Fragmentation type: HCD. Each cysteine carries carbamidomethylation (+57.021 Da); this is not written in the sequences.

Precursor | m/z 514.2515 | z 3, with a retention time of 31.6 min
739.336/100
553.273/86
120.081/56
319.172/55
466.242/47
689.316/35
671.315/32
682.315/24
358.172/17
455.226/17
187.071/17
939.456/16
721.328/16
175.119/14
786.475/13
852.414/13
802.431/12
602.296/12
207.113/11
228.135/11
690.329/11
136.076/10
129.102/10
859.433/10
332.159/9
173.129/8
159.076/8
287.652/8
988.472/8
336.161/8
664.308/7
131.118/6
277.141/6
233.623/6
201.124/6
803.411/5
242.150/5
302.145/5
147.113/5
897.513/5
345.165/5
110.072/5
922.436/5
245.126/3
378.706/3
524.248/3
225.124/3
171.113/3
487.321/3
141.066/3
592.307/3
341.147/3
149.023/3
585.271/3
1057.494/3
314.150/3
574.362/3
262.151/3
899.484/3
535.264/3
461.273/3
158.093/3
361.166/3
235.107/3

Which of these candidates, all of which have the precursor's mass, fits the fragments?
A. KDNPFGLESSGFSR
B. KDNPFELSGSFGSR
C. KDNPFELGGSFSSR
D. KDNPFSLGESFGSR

Option D. b and y ions with a match: 11 for A, 12 for B, 6 for C and 18 for D.

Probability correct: 0.99
Labelled peaks: immonium F 120.081, y1-NH3 158.093, internal GE-CO 159.076, internal LG 171.113, internal SL-CO 173.129, y1 175.119, internal GE 187.071, internal SL 201.124, internal FS-CO 207.113, y4^2+ 233.623, internal FS 235.107, y2-NH3 245.126, y2 262.151, y5^2+ 277.141, y3-NH3 302.145, internal PFS-H2O 314.150, y3 319.172, internal PFS 332.159, b6-H2O^2+ 336.161, b3-NH3 341.147, b6^2+ 345.165, b3 358.172, y7-H2O^2+ 361.166, b4 455.226, y4 466.242, y5-H2O 535.264, y5 553.273, b5-NH3 585.271, b5 602.296, y6-H2O 664.308, b6-H2O 671.315, y6 682.315, b6 689.316, y7-H2O 721.328, y7 739.336, y8 852.414, b8 859.433, y9-NH3 922.436, y9 939.456, b9 988.472, b10-H2O 1057.494